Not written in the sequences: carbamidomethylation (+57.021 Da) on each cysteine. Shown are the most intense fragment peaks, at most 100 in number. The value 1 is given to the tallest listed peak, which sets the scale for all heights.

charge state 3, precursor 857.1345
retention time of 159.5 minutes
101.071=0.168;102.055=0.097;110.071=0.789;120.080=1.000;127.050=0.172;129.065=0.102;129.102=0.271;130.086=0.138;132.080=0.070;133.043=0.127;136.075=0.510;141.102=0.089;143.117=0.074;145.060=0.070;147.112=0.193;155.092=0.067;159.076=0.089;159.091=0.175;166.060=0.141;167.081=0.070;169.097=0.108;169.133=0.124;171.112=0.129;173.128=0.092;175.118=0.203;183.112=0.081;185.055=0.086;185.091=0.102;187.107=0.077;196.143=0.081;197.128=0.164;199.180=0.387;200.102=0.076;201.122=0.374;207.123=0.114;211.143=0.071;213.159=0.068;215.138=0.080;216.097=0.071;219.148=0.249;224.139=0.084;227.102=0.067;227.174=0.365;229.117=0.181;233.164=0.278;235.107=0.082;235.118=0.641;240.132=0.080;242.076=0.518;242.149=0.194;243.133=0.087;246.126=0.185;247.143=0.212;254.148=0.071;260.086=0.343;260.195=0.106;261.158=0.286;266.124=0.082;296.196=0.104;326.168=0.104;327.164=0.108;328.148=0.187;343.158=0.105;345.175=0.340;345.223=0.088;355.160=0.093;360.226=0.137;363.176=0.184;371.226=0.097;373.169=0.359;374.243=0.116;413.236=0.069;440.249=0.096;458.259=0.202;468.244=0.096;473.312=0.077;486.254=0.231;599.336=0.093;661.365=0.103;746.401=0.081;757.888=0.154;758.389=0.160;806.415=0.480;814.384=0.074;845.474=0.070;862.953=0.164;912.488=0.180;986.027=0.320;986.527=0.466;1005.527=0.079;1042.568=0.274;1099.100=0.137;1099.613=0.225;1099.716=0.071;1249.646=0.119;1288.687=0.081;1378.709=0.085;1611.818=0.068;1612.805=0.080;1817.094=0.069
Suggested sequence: GSDILIFVIPHQFVENVCIQLK (firm)
Modified residues: only the fixed ones
Matched intensity: 51%
Protein: Glycerol-3-phosphate dehydrogenase [NAD(+)] (Bm13970, A0A1I9G4K6)
Location: 107-128
Organism: Brugia malayi
Precursor neutral mass: 2568.382 Da
Assigned peaks: {"y1": 147.112, "y2": 260.195, "y5": 661.365, "y10": 1249.646, "y12++": 757.888, "y13": 1611.818, "y13++": 806.415, "y14++": 862.953, "y15++": 912.488, "y16++": 986.027, "y17++": 1042.568, "y18++": 1099.100, "b2": 145.060, "b3": 260.086, "b4": 373.169, "b5": 486.254, "b6": 599.336, "b7": 746.401, "b8": 845.474, "y1-H2O": 129.102, "y1-NH3": 130.086, "y3-NH3": 371.226, "b2-H2O": 127.050, "b3-H2O": 242.076, "b4-H2O": 355.160, "b5-H2O": 468.244, "a4": 345.175, "a5": 458.259, "int(VEN)": 343.158, "int(IFV)": 360.226, "int(PHQ)": 363.176, "int(LIF)": 374.243, "int(LIFV)": 473.312, "imm Q": 101.071, "imm E": 102.055, "imm H": 110.071, "imm F": 120.080, "imm C(cam)": 133.043, "y12++ isotope": 758.389, "y16++ isotope": 986.527}

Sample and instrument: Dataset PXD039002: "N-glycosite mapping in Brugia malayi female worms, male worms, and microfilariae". The material is from Brugia malayi. The sample: material: microfilariae; time: microfilariae; treatment: PNGase F deglycosylation in 18O water; extract: total tryptic peptides (no enrichment). Digestion protease: trypsin. Run on Q Exactive, fragmented with HCD.